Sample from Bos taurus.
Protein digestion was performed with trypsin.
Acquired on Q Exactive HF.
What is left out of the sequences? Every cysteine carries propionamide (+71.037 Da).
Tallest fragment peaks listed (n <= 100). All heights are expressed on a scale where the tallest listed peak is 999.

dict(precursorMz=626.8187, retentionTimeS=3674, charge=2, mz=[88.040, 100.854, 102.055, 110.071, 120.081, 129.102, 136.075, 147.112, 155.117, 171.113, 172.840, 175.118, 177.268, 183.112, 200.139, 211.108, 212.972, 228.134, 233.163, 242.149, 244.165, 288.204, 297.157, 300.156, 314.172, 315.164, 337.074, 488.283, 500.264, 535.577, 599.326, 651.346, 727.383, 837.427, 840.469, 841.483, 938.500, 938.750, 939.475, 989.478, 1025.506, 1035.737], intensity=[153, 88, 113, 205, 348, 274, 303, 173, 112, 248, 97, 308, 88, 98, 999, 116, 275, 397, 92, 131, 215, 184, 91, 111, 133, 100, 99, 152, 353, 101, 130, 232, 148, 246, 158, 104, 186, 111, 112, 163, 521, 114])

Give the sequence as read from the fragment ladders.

Taking the precursor at m/z 626.8187 with its charge of 2+, we get a neutral mass of 1251.623 Da.

y ladder (C-terminus first), start = water + proton (19.018):
y1 175.118: +156.100 = R
y2 288.204: +113.086 = L/I
y4 488.283: +200.079 = a gap that could be A + E
y5 651.346: +163.063 = Y
y6 837.427: +186.081 = W
y8 1025.506: +188.079 = a gap that could be G + M, or S + T
Last y ion to MH+: 227.12 = a gap that could be A + R, or L/I + N, or Q + V

b ladder as read from the N-terminus, with a proton (1.007) as the base:
b2 228.134: +227.127 = a gap that could be A + R, or L/I + N, or Q + V
b3 315.164: +87.030 = S

Given the precursor mass, the b ion at 315.164 and the y ion at 837.427 break bonds that are 101.05 apart: T

From these steps alone: <227.127>STWY<200.079>LR. L is written for L/I.

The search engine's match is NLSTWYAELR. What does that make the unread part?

227.127: NL, 227.127 by calculation
200.079: AE, 200.080 by calculation
Calculated mass 1251.625 Da; observed 1251.623 Da.

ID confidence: near certain, 99%
Ion assignments:
ion	m/z
E immonium	102.055
Y immonium	136.075
y1	175.118
a2	200.139
b2-NH3	211.108
b2	228.134
y2	288.204
b3-H2O	297.157
internal AEL	314.172
b3	315.164
y4	488.283
y5	651.346
y6	837.427
y8	1025.506